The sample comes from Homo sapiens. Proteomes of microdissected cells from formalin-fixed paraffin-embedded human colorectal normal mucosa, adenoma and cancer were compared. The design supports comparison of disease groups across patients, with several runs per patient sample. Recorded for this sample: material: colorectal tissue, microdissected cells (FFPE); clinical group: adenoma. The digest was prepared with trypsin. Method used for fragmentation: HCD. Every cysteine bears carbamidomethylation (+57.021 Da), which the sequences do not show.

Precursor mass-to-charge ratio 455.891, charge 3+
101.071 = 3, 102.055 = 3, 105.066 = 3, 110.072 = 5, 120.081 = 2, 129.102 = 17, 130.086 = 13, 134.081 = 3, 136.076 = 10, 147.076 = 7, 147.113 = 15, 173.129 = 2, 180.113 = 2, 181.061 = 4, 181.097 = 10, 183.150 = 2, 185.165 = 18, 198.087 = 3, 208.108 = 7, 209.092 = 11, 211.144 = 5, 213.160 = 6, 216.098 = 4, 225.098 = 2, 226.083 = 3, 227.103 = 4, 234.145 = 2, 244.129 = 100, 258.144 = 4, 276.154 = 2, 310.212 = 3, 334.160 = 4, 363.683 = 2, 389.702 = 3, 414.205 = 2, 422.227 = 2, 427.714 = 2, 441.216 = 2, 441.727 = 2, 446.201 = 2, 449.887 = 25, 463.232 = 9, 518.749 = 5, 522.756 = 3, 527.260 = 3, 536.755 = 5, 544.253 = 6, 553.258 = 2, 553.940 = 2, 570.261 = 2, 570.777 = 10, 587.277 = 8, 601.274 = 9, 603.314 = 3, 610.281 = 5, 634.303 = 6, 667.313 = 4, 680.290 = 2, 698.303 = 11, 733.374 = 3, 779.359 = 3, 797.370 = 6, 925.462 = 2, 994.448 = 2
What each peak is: parent-H2O³⁺ = 449.887, y1-H2O = 129.102, y1 = 147.113, y1-NH3 = 130.086, b2-NH3 = 209.092, y9²⁺ = 570.777, immonium Y = 136.076, b10-H2O²⁺ = 601.274, y7²⁺ = 463.232, b2-H2O = 208.108, b10²⁺ = 610.281, b9-H2O²⁺ = 536.755, y8-NH3²⁺ = 518.749, y2-H2O = 258.144, b7-H2O²⁺ = 389.702, immonium E = 102.055, y8²⁺ = 527.260, a1 = 101.071, y4 = 570.261, y7 = 925.462, y6²⁺ = 427.714, y2 = 276.154, y5²⁺ = 363.683, b4 = 441.216
Assignment: QPSQAQRMYEK [99%]
PTMs: none; Formula: C57H92N18O19S; Matched intensity: 39%; Backbone bonds with an ion: 8 of 10; From protein: Tetratricopeptide repeat protein 19, mitochondrial (TTC19, Q6DKK2); Residues: 252-262; Species: Homo sapiens; Neutral mass: 1364.651 Da